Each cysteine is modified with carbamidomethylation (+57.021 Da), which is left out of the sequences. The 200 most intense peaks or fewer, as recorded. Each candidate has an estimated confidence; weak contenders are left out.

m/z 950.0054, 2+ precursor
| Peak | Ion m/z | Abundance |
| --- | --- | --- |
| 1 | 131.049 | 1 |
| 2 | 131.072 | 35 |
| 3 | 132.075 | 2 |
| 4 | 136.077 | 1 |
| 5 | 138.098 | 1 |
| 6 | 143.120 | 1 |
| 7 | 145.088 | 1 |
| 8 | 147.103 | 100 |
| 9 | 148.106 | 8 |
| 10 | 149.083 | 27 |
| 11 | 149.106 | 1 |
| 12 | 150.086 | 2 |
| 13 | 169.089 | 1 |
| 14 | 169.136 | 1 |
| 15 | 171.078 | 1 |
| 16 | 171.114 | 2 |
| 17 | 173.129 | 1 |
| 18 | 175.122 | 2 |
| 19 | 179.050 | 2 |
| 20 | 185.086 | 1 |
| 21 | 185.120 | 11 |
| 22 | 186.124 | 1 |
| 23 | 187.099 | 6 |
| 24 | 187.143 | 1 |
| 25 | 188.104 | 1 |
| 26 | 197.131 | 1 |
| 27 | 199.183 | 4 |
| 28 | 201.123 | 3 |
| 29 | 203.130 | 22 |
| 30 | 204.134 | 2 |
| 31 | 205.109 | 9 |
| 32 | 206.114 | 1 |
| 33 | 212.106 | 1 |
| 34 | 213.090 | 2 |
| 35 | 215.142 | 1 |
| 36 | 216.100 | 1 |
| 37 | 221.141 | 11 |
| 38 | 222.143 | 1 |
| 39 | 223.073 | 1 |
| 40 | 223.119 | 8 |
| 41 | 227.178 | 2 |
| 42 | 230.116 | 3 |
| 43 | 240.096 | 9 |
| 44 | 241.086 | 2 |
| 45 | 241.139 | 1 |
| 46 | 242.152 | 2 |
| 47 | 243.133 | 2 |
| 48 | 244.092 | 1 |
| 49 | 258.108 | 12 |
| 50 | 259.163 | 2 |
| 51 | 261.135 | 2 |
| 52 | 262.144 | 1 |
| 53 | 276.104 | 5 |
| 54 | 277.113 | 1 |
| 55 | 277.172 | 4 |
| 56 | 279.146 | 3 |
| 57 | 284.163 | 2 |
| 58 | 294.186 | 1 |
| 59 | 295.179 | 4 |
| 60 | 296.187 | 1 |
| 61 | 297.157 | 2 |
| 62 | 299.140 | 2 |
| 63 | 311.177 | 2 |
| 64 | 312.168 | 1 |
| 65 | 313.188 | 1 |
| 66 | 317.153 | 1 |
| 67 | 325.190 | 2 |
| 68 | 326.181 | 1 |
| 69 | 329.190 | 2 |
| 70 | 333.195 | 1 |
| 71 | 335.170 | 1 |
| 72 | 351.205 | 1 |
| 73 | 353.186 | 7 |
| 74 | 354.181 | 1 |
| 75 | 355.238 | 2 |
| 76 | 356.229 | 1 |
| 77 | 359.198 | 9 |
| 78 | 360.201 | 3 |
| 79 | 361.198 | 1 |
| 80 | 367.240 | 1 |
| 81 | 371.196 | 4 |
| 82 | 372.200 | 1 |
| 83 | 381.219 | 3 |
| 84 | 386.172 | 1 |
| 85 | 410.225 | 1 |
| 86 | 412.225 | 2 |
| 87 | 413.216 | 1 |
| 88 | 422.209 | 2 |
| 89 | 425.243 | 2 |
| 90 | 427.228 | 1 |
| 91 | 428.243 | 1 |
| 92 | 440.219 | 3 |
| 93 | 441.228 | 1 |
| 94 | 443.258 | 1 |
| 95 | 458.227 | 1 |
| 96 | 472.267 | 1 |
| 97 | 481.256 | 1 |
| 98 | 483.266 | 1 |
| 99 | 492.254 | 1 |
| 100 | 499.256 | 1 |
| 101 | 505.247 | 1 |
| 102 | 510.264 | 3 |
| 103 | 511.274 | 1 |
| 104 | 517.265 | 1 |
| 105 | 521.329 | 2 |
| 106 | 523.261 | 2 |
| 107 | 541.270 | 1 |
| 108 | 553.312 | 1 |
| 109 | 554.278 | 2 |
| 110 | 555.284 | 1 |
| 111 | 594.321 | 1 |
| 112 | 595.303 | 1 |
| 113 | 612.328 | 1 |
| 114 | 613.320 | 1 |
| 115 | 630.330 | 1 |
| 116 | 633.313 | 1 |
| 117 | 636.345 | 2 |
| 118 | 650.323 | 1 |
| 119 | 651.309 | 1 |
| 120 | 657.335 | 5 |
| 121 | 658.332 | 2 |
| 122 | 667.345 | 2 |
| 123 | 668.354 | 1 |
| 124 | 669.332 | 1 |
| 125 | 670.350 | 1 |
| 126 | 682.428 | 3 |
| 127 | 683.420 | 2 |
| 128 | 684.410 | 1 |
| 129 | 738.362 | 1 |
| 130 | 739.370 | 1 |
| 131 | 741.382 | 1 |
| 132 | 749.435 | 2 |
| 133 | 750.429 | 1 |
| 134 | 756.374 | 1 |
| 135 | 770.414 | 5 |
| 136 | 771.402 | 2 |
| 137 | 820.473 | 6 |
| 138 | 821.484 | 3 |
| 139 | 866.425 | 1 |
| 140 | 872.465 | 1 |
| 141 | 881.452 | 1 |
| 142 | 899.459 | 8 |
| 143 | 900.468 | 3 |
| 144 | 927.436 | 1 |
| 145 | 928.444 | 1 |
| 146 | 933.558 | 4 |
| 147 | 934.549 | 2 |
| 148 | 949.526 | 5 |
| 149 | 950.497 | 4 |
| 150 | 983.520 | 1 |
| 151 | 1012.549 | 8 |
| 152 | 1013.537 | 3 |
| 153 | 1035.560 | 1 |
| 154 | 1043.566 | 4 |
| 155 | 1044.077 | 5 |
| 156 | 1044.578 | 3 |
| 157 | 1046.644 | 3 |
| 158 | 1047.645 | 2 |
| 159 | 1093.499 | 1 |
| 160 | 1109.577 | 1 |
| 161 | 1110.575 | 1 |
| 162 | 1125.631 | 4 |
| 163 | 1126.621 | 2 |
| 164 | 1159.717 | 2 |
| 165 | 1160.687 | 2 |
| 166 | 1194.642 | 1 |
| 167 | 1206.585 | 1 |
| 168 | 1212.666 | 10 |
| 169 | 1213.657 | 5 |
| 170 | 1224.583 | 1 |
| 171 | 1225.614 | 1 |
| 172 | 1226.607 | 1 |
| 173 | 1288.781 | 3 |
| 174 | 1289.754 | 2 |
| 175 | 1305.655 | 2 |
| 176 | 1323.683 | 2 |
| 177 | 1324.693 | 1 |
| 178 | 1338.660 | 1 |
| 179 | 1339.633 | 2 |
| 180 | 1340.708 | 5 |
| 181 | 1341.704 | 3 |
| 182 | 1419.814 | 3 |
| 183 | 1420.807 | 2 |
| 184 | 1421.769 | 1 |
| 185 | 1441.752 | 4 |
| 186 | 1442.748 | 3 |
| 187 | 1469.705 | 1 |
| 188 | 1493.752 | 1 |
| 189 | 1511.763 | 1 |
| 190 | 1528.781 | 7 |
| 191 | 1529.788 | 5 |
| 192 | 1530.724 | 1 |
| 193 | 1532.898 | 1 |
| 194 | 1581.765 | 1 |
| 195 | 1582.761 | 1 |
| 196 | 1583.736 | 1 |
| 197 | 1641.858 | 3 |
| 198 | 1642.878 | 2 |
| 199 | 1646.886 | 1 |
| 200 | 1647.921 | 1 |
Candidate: EQLSTQSLIELFESFK
Confidence in the match: almost certain, 99%
Runners-up: -
PTMs: none; Molecular formula: C86H135N19O29; Explained intensity: 21%; Bonds covered: 13 of 15; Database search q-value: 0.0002; Protein: Clathrin heavy chain 1 (CLTC, Q00610); Protein's organism: Homo sapiens; Precursor neutral mass: 1897.996 Da; Specificity: one end was not made by the enzyme; Order taken from the database: E1-Q2, F15-K16
Interpreted peaks:
a(2)	230.12
b(2)-H2O	240.10
b(2)-NH3	241.09
b(2)	258.11
y(2)	294.19
b(3)-H2O	353.19
b(3)	371.20
b(3) M+1	372.20
y(3)	381.22
b(4)-H2O	440.22
b(4)	458.23
y(4)-H2O	492.25
y(4)	510.26
b(5)-H2O	541.27
y(5)	657.34
b(6)-H2O	669.33
y(13)-NH3++	756.37
y(6)	770.41
y(7)-H2O	881.45
y(7)	899.46
y(7) M+1	900.47
b(9)-NH3	983.52
y(8)	1012.55
y(9)	1125.63
y(10)-H2O	1194.64
y(10)	1212.67
y(11)-NH3	1323.68
y(11)-NH3 M+1	1324.69
y(11)	1340.71
y(11) M+1	1341.70
y(12)	1441.75
y(12) M+1	1442.75
y(13)-NH3	1511.76
y(13)	1528.78
y(13) M+1	1529.79
y(14)	1641.86

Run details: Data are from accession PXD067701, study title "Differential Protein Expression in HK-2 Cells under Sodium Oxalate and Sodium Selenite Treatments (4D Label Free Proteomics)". The sample is from Homo sapiens. Experimental condition: strain: HK-2; material: cells. Digestion: trypsin. Data were collected with HCD fragmentation on Q Exactive.